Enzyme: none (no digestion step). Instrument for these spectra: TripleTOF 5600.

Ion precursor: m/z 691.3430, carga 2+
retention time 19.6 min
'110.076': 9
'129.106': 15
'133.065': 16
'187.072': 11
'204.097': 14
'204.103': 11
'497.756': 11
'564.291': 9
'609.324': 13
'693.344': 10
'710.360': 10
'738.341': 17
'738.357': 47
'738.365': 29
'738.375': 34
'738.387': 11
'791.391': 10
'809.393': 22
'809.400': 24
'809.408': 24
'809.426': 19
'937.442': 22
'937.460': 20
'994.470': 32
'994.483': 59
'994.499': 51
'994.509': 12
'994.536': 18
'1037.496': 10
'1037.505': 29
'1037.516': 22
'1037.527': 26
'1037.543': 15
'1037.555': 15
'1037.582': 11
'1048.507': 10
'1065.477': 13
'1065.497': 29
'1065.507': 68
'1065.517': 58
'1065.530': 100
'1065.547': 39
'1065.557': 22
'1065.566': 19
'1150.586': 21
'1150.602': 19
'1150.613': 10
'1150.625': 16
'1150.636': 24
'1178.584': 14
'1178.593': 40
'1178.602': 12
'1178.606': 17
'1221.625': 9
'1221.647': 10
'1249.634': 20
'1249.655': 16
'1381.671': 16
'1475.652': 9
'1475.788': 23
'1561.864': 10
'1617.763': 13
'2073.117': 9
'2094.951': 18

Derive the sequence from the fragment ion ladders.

Precursor (2+) at m/z 691.3430: neutral mass 1380.671 Da.

Reading from the N-terminal end, the b series starts at a proton (1.007):
b ion 609.324: +608.317 = a stretch that the mass alone does not identify
b ion 738.357: +129.033 = E
b ion 809.393: +71.036 = A
b ion 937.460: +128.067 = Q
b ion 994.470: +57.010 = G
b ion 1065.507: +71.037 = A
b ion 1178.593: +113.086 = L/I
b ion 1249.634: +71.041 = A
From the last b ion up to MH+ less water: 114.03 = N

What the steps support is {608.317}EAQGALAN; they leave the rest open. Any L could be I.

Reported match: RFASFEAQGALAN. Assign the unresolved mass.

608.317 Da is RFASF, whose residues add up to 608.307.
The peptide's calculated mass is 1380.679 Da.

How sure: 90%
Peak labels:
- y1, 133.07
- y2, 204.10
- b5, 609.32
- b6, 738.36
- b7, 809.39
- b8, 937.46
- b9, 994.47
- b10, 1065.51
- b11, 1178.59
- b12, 1249.63
- y2-NH3, 187.07
- b7-H2O, 791.39
- b10-NH3, 1048.51
- a6, 710.36
- a10, 1037.52
- a11, 1150.60
- a12, 1221.65
- p, 1381.67